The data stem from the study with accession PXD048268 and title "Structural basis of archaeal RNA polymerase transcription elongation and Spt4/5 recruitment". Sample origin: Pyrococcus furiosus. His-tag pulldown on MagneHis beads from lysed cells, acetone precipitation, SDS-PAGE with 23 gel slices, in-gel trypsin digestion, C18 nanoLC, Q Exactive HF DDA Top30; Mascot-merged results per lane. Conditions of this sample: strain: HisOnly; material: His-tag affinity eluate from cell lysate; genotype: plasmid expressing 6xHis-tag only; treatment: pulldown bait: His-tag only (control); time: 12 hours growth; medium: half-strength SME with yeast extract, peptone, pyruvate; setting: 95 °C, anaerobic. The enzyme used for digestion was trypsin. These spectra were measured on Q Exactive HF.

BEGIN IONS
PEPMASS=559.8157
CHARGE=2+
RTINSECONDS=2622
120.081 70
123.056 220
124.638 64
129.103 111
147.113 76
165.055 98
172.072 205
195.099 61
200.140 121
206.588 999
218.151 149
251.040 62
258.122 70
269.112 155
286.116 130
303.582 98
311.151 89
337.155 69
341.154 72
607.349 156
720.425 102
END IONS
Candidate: GNNLIEFLAK (prob. 99%)
PTMs: none | Precursor mass error: +3.3 ppm | Intensity explained: 37% | Backbone bonds with an ion: 6 of 9 | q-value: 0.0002 | Order not shown by the fragments: G1-N2, E6-L8
Marked peaks: 120.081 [imm. F]; 129.103 [y1-H2O]; 147.113 [y1]; 172.072 [b2]; 200.140 [y2-H2O]; 218.151 [y2]; 258.122 [a3]; 286.116 [b3]; 607.349 [y5]; 720.425 [y6]